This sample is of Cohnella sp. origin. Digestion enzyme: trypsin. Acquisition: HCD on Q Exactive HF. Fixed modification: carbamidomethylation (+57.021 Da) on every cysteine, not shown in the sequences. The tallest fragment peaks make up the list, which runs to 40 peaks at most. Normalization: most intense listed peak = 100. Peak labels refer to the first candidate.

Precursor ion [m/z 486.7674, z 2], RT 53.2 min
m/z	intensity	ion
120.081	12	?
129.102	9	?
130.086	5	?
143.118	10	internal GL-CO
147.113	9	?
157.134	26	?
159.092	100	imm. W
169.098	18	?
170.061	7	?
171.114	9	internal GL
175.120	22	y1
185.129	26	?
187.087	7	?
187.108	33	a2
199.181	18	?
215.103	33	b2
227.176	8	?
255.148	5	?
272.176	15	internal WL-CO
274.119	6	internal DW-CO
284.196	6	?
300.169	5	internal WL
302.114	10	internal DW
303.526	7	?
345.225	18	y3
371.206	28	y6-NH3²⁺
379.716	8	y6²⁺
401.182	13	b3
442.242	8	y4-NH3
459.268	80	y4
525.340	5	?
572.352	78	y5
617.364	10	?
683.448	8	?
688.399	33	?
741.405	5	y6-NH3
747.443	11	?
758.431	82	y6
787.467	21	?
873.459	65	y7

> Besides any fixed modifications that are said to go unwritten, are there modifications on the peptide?
No, nothing to report.

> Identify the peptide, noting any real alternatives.
VDWLNGLR
Match confidence: firm
Not ruled out: none found

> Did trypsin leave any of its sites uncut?
Missed sites: 0.